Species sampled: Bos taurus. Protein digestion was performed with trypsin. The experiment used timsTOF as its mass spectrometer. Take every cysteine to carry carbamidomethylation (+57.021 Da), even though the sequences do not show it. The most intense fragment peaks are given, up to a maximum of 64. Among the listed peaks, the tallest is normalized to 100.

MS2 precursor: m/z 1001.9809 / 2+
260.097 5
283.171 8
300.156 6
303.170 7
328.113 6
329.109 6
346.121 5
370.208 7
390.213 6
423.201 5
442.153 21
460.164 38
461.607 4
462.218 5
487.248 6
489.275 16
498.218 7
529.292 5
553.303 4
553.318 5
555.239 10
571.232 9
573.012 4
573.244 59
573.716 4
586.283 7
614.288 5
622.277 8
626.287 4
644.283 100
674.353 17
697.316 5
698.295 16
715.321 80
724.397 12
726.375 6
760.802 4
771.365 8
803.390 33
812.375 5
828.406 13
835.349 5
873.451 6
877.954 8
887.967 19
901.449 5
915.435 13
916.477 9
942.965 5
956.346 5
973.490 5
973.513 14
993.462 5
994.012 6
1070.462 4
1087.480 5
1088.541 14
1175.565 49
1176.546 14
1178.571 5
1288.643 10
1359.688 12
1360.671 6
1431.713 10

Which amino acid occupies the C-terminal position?
It is arginine (R).

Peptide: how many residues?
The peptide has 20 residues.

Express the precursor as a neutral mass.
Applying (m/z − 1.00728) × 2 yields 2001.947 Da.

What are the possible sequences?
{"(+42.01)-SESNLAALSDGLEGQVSGAR": "confident, 99%"}

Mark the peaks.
{"303.170": "y3", "328.113": "b3-H2O", "346.121": "b3", "370.208": "NLAA internal", "390.213": "y4", "442.153": "b4-H2O", "460.164": "b4", "487.248": "y10(2+)", "489.275": "y5", "555.239": "b5-H2O", "573.244": "b5", "644.283": "b6", "674.353": "y7", "697.316": "b7-H2O", "698.295": "b7-NH3", "715.321": "b7", "803.390": "y8", "828.406": "b8", "915.435": "b9", "916.477": "y9", "973.513": "y10", "993.462": "precursor-NH3(2+)", "1070.462": "b11-NH3", "1087.480": "b11", "1088.541": "y11", "1175.565": "y12", "1288.643": "y13", "1359.688": "y14"}

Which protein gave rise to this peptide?
2-hydroxyacyl-CoA lyase 1 (HACL1, F1MVP8), residues 2 to 21.

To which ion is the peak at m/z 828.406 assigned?
The identity of the m/z 828.406 peak is b8: the first 8 residues (SESNLAAL), charge 1+.